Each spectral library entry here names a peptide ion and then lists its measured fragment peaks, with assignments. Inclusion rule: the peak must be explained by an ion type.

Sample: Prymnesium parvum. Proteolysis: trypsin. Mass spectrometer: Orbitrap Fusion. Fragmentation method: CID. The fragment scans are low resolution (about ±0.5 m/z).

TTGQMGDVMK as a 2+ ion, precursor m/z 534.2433
175.17 <0.15> (a2)
203.16 <0.18> (b2)
261.15 <0.06> (y2-NH3)
278.18 <0.06> (y2)
370.10 <0.26> (b4-H2O)
377.32 <0.05> (y3)
388.20 <0.08> (b4)
483.69 <0.05> (y9 2+)
492.36 <0.08> (y4)
502.24 <0.10> (b5-NH3)
519.33 <0.09> (b5)
525.26 <1.00> (parent-H2O 2+)
549.24 <0.19> (y5)
680.30 <0.19> (y6)
808.42 <0.05> (y7)
865.40 <0.74> (y8)
921.51 <0.06> (b9)
Confidence in the match: almost certain, 99%

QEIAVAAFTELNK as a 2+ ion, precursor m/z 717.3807
258.07 <0.03> (b2)
353.26 <0.03> (b3-H2O)
354.12 <0.11> (b3-NH3)
371.15 <0.09> (b3)
374.34 <0.03> (y3)
424.19 <0.03> (b4-H2O)
425.18 <0.24> (b4-NH3)
426.21 <0.03> (b4-NH3 iso1)
442.25 <0.05> (b4)
503.27 <0.13> (y4)
524.22 <0.25> (b5-NH3)
525.28 <0.05> (b5-NH3 iso1)
532.44 <0.14> (y10 2+)
541.28 <0.09> (b5)
587.30 <0.03> (y5-NH3)
595.44 <0.22> (b6-NH3)
604.31 <0.12> (y5)
612.24 <0.07> (b6)
666.38 <0.13> (b7-NH3)
683.40 <0.06> (b7)
708.38 <1.00> (parent-H2O 2+)
751.43 <0.32> (y6)
752.42 <0.08> (y6 iso1)
813.42 <0.04> (b8-NH3)
822.48 <0.31> (y7)
823.42 <0.11> (y7 iso1)
893.58 <0.58> (y8)
894.48 <0.20> (y8 iso1)
931.52 <0.06> (b9)
992.59 <0.18> (y9)
993.55 <0.07> (y9 iso1)
1063.60 <0.19> (y10)
1064.61 <0.07> (y10 iso1)
1176.82 <0.10> (y11)
1177.69 <0.03> (y11 iso1)
1288.62 <0.03> (y12-NH3)
Confidence in the match: almost certain, 99%

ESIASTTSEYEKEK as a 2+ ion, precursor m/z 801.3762
312.20 <0.49> (b3-H2O)
330.06 <0.23> (b3)
404.22 <0.21> (y3)
693.76 <0.55> (y12 2+)
696.42 <0.36> (y5)
697.28 <0.18> (y5 iso1)
912.41 <0.55> (y7)
1013.50 <0.61> (y8)
1114.68 <0.53> (y9)
1201.59 <1.00> (y10)
Confidence in the match: almost certain, 99%